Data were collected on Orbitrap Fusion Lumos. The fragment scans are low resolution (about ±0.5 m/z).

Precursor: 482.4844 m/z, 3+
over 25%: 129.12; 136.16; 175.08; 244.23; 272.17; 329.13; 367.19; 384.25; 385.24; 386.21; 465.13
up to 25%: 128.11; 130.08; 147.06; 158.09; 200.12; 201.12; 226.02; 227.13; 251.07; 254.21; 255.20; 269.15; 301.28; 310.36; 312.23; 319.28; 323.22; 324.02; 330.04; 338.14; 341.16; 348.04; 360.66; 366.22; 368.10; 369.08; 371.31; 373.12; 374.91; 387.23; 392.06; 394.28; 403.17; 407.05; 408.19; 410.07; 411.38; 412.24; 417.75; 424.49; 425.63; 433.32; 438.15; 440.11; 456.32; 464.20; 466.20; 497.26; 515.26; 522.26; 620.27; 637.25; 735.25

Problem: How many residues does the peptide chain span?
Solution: A total of 12 residues.

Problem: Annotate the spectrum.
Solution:
- 158.09: y1-NH3
- 175.08: y1
- 200.12: b2
- 269.15: b3-H3PO4
- 272.17: y2
- 329.13: y3
- 367.19: b3
- 368.10: b3 13C
- 373.12: y7²⁺
- 386.21: y4
- 387.23: y4 13C
- 497.26: y5-H2O
- 515.26: y5

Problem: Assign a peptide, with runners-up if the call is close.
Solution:
  KAS(ph)S(ph)S(ph)DDEGGPR (prob. 0.99)

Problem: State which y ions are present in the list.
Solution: y1, y2, y3, y4, y5 and y7.

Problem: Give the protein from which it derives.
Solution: A-kinase anchor protein 12 (Akap12, Q9WTQ5), residues 680 to 691.